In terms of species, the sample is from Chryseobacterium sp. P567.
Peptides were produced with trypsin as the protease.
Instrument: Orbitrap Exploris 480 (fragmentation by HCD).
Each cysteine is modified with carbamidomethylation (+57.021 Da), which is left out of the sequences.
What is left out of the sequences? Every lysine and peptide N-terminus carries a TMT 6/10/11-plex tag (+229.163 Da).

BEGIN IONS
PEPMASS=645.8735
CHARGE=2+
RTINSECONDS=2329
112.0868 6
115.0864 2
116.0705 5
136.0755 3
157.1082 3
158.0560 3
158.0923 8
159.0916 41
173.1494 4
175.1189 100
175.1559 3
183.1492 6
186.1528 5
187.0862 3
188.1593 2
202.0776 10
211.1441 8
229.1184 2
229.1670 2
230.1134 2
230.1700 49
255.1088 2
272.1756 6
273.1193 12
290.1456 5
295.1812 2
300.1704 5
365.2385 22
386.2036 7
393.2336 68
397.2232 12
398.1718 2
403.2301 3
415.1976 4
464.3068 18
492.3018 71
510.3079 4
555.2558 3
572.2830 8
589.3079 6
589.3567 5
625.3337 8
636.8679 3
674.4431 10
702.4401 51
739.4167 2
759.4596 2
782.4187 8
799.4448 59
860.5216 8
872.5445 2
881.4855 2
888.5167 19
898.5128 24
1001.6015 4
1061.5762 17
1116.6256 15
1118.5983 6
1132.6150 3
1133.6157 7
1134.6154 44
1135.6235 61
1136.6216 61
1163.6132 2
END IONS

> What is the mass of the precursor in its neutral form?
1289.732 Da = 2 × (m/z − 1.00728).

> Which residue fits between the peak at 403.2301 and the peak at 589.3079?
Here the gap is 186.0778, a match for tryptophan (W) with its residue mass of 186.0793.

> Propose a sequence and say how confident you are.
YVPIWLDR (prob. 99%)

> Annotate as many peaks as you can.
112.0868 imm(R-NH3), 136.0755 imm(Y), 157.1082 y1-H2O, 158.0923 y1-NH3, 159.0916 imm(W), 175.1189 y1, 183.1492 internal PI-CO, 211.1441 internal PI, 229.1184 internal LD, 230.1700 whole tag, 272.1756 internal IW-CO, 273.1193 y2-NH3, 290.1456 y2, 300.1704 internal IW, 365.2385 a1, 386.2036 y3-NH3, 393.2336 b1, 397.2232 internal PIW, 403.2301 y3, 415.1976 internal WLD, 464.3068 a2, 492.3018 b2, 510.3079 internal PIWL, 572.2830 y4-NH3, 589.3079 y4, 589.3567 b3, 625.3337 internal PIWLD, 636.8679 parent-H2O 2+, 674.4431 a4, 702.4401 b4, 782.4187 y6-NH3, 799.4448 y6, 860.5216 a5, 881.4855 y7-NH3, 888.5167 b5, 898.5128 y7, 1001.6015 b6, 1116.6256 b7

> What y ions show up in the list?
y1, y2, y3, y4, y6 and y7.

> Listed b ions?
b1, b2, b3, b4, b5, b6 and b7.

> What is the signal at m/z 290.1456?
The annotation at m/z 290.1456 is y2, which stands for the last 2 residues (DR), charge 1+.

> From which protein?
Amino acid adenylation domain-containing protein (EU348_18460, A0A411DRQ5, Chryseobacterium indologenes), residues 94 to 101.